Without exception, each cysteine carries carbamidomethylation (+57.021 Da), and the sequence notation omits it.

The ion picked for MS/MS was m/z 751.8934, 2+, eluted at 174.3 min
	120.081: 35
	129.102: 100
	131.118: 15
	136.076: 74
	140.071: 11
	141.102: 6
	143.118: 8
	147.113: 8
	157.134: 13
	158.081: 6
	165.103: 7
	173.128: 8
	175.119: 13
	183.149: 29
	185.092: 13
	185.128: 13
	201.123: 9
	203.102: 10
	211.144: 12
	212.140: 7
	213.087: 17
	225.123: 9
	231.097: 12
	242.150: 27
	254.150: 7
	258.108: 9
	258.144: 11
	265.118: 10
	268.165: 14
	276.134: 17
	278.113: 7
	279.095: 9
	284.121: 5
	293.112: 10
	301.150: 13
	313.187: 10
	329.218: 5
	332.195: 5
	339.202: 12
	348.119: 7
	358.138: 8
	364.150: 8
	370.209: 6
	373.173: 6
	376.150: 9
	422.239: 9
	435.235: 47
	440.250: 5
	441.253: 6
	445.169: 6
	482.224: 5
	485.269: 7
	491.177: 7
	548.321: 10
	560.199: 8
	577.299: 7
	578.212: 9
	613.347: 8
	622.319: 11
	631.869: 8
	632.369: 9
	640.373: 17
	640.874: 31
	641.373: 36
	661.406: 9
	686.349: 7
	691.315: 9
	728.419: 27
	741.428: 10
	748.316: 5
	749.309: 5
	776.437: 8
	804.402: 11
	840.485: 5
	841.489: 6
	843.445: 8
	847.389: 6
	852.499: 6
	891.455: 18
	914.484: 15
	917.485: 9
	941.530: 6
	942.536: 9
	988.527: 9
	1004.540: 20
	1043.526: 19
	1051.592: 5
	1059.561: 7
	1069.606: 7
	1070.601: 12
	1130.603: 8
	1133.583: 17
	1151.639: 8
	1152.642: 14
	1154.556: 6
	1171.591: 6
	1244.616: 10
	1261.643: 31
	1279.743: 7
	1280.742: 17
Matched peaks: 175.12 (y1 +R), 435.24 (y3 +PY), 548.32 (y4 +L), 661.41 (y5 +L), 776.44 (y6 +D), 891.46 (y7 +D), 1004.54 (y8 +L), 1133.58 (y9 +E), 1261.64 (y10 +Q), 242.15 (b2 +LQ), 370.21 (b3 +Q), 1244.62 (y10-NH3), 622.32 (y10-H2O 2+), 686.35 (y11-H2O 2+), 225.12 (b2-NH3), 482.22 (b4-NH3), 136.08 (Y immonium)
Candidates:
* LQQELDDLLPYR [99%]
Elemental formula: C67H107N17O22 | Share of listed intensity explained: 25% | Backbone bonds with an ion: 9 of 11 | Residues whose order the peaks leave open: L1-Q2, P10-Y11

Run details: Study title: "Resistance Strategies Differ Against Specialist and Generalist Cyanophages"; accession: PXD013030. Sample conditions: organism: Synechococcus; treatment: cyanophage infection. Proteolysis: trypsin. Mass spectrometer: Q Exactive. Fragmentation method: HCD.